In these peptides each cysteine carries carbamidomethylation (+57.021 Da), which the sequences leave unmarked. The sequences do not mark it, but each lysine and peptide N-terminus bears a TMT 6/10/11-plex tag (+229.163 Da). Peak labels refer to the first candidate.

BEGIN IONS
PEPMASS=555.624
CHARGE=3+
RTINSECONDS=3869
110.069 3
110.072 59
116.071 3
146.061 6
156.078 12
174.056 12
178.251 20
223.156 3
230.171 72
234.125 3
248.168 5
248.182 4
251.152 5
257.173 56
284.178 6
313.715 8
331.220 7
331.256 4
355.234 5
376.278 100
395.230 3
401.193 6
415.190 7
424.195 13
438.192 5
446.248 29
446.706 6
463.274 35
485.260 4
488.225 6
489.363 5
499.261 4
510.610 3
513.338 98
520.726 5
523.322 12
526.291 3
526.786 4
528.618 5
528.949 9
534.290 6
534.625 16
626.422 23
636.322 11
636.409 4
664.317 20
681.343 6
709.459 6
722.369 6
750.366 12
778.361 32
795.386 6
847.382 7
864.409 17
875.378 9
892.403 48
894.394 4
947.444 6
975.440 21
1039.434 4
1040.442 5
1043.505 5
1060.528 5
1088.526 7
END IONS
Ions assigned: imm H = 110.072, int LH-CO = 223.156, intact tag = 230.171, int LH = 251.152, y2²⁺ = 257.173, y3²⁺ = 313.715, b1 = 331.220, y1 = 376.278, b2 = 446.248, y2 = 513.338, parent-CH4SO³⁺ = 534.290, y3 = 626.422, a3 = 636.322, b3 = 664.317, y4-CH4SO = 709.459, a4 = 750.366, b4 = 778.361, a5 = 864.409, b5-NH3 = 875.378, b5 = 892.403, b6-CH4SO = 975.440, b6 = 1039.434, b6 isotope = 1040.442, b7-CH4SO = 1088.526
Top hit: TDW[+31.9898]NNM[+15.9949]LHK (fairly high, 90%)
Chemical formula: C66[13C]8H115N17[15N]2O22S | Theoretical neutral mass: 1663.8394 Da | Matched intensity: 70% | Cleavages seen: 8 of 8 | From protein: Peptidase C14, ICE, catalytic subunit p20, active site (Dhaf_4147, B8FTR3) | Location: 2-10 | Organism: Desulfitobacterium hafniense | Observed mass: 1663.850 Da | Order not shown by the fragments: none

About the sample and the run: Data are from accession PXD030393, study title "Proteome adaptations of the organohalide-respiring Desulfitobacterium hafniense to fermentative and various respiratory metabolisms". Origin (species): Desulfitobacterium hafniense DCB-2. The sample: strain: DCB-2; material: cells; extract: OFF-Gel peptide fraction; fraction: 10. The protease used was trypsin. MS2 spectra: HCD, acquired on Orbitrap Fusion Lumos.